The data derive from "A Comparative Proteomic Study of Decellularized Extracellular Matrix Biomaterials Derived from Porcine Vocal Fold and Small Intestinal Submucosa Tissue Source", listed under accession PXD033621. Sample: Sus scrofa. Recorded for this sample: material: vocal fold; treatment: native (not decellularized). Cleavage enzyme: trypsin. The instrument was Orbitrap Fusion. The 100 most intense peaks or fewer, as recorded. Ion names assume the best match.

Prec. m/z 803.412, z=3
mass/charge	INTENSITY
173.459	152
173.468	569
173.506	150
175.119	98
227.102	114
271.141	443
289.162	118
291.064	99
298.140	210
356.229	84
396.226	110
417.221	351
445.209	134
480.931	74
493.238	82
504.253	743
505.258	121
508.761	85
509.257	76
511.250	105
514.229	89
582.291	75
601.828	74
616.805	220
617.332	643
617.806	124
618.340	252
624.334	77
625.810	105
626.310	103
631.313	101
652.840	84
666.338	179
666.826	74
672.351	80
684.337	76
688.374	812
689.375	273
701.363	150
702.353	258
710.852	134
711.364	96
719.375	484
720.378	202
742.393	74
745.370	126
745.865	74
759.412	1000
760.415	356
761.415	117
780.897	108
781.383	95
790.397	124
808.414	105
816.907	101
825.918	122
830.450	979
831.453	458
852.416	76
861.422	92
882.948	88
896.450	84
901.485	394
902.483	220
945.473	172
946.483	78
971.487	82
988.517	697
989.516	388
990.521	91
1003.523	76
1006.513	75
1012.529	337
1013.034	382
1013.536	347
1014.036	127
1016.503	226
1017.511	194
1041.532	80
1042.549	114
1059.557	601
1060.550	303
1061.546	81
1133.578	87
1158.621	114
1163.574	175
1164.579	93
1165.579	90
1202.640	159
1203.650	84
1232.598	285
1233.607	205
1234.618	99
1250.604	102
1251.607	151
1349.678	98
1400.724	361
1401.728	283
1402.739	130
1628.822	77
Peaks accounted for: 175.119 = y1 | 289.162 = y2 | 417.221 = y3 | 504.253 = y4 | 617.332 = y5 | 688.374 = y6 | 759.412 = y7 | 830.450 = y8 | 901.485 = y9 | 988.517 = y10 | 1059.557 = y11 | 1158.621 = y12 | 719.375 = b6 | 945.473 = b8 | 1016.503 = b9 | 508.761 = b9 2+ | 1163.574 = b10 | 582.291 = b10 2+ | 1250.604 = b11 | 625.810 = b11 2+ | 1349.678 = b12 | 710.852 = b13 2+ | 896.450 = b18 2+ | 742.393 = y7-NH3 | 971.487 = y10-NH3 | 701.363 = b6-H2O | 702.353 = b6-NH3 | 1232.598 = b11-H2O | 616.805 = b11-H2O 2+ | 666.338 = b12-H2O 2+ | 666.826 = b12-NH3 2+ | 745.370 = b14-H2O 2+ | 780.897 = b15-H2O 2+ | 781.383 = b15-NH3 2+ | 816.907 = b16-NH3 2+ | 852.416 = b17-NH3 2+ | 227.102 = internal PE | 298.140 = internal PEA | 445.209 = internal PEAF | 631.313 = internal PEAFSV | 505.258 = y4 isotope | 618.340 = y5 isotope | 626.310 = b11 2+ isotope | 689.375 = y6 isotope | 720.378 = b6 isotope | 760.415 = y7 isotope | 761.415 = y7 2nd isotope | 831.453 = y8 isotope | 902.483 = y9 isotope | 946.483 = b8 isotope | 989.516 = y10 isotope | 990.521 = y10 2nd isotope | 1017.511 = b9 isotope | 1164.579 = b10 isotope | 1165.579 = b10 2nd isotope | 1233.607 = b11-H2O isotope | 1234.618 = b11-H2O 2nd isotope | 1251.607 = b11 isotope
Rank 1: KNFESLPEAFSVASAAAALSQNR (99%)
Modifications: none
Chemical formula: C105H166N30O35
Calculated mass: 2407.2132 Da
Intensity explained: 69%
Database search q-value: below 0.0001
Order taken from the database: K1-L6, P7-E8